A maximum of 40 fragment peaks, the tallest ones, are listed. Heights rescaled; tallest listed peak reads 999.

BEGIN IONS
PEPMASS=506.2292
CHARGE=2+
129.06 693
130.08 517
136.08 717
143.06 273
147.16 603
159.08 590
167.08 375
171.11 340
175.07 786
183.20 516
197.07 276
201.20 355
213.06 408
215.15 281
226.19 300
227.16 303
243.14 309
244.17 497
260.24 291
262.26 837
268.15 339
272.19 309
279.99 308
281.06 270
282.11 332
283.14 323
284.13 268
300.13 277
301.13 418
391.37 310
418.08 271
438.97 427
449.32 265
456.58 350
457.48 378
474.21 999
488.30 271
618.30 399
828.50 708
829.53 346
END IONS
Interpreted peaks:
m/z 175.07: y1 +R
m/z 262.26: y2 +S
m/z 474.21: y4 +PD
m/z 618.30: y6 +GS
m/z 183.20: b2-H3PO4
m/z 457.48: parent-H3PO4²⁺
Best match: LS[+79.9663]LGSPDSR - low; alternatively LSLGS[+79.9663]PDSR - low
These differ only in where the modification sits.
Protein's organism: Mus musculus; Observed mass: 1010.444 Da

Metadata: The sample was sourced from Mus musculus. MS/MS acquired on Orbitrap Fusion Lumos. Low-resolution MS/MS; allow 0.5 m/z on fragment masses.